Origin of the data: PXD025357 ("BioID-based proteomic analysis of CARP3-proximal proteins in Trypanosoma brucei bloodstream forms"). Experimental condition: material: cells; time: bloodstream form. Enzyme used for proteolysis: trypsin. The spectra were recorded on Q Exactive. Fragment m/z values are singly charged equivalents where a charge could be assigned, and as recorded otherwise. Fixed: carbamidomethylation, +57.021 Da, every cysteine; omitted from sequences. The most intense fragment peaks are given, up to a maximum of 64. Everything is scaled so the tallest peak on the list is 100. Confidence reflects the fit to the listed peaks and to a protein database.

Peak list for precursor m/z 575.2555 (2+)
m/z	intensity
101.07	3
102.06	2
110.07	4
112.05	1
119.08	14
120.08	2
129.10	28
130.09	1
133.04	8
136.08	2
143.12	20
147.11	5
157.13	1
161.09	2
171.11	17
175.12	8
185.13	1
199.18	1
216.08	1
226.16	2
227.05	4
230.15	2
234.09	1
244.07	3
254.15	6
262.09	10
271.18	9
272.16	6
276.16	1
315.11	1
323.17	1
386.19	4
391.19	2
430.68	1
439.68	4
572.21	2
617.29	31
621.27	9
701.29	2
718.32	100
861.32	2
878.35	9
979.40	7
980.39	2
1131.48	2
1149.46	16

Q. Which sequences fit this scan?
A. GLTCPGCQEK
How sure: 99%
Alternatives: none in contention

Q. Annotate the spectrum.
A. y6+ at 718.32, y1-H2O+ at 129.10, a2+ at 143.12, b2+ at 171.11, int(TC) at 262.09, y7+ at 878.35, y5+ at 621.27, imm(C(cam)) at 133.04, y8+ at 979.40, b3-H2O+ at 254.15, b3+ at 272.16, y1+ at 147.11, y7++ at 439.68, imm(Q) at 101.07, int(TC-H2O) at 244.07, int(PGCQE) at 572.21, y7-NH3+ at 861.32, y6-NH3+ at 701.29, imm(E) at 102.06, y1-NH3+ at 130.09, int(TC-CO) at 234.09, y7-H2O++ at 430.68, y2+ at 276.16, int(CPG) at 315.11

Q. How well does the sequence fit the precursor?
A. Calculated m/z 575.2550 implies an error of +0.9 ppm.

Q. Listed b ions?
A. b2 and b3.

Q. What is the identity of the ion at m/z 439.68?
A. The ion observed at m/z 439.68 is y7++. It represents the last 7 residues (CPGCQEK), charge 2+.

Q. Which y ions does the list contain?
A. y1, y2, y5, y6, y7 and y8.